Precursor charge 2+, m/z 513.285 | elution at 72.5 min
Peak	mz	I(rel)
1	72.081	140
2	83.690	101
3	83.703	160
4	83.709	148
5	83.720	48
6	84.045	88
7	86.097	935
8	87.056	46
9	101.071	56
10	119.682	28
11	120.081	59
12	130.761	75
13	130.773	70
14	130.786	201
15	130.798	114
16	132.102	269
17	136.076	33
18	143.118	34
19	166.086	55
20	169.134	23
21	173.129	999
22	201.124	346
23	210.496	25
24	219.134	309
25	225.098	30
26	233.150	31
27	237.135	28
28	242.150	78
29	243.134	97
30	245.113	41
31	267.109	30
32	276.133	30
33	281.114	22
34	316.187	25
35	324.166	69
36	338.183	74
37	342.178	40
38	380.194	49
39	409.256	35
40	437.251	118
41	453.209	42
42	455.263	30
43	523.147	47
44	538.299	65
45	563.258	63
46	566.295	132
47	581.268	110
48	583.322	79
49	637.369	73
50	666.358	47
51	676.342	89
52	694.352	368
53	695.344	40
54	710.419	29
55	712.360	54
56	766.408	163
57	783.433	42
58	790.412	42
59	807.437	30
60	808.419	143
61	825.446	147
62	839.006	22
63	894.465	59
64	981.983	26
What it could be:
- SLHDIQLSL | confident, 99%
Modifications: none; Theoretical neutral mass: 1024.5553 Da; Backbone bonds with an ion: 7 of 8; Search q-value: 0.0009; From protein: Serine-rich coiled-coil domain-containing protein 2 (CCSER2, Q9H7U1); Residues: 694-702; Measured neutral mass: 1024.555 Da; Order not fixed by the main ion series: S1-L2
What each peak is: immonium Q-NH3 = 84.045; immonium L/I = 86.097; immonium Q = 101.071; y1 = 132.102; a2 = 173.129; b2 = 201.124; y2 = 219.134; internal IQ = 242.150; b3 = 338.183; b4 = 453.209; a5 = 538.299; b5 = 566.295; a6 = 666.358; b6-H2O = 676.342; b6 = 694.352; b7-NH3 = 790.412; b7 = 807.437; y7-NH3 = 808.419; y7 = 825.446; b8 = 894.465

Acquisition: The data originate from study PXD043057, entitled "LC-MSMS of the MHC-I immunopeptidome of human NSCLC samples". Sample organism: Homo sapiens. The sample: material: lung tumor tissue; clinical group: non-small cell lung carcinoma; extract: MHC class I immunoprecipitation (W6/32), eluted peptides. Digestion protocol: none (no protease). Note that the instrument was orbitrap.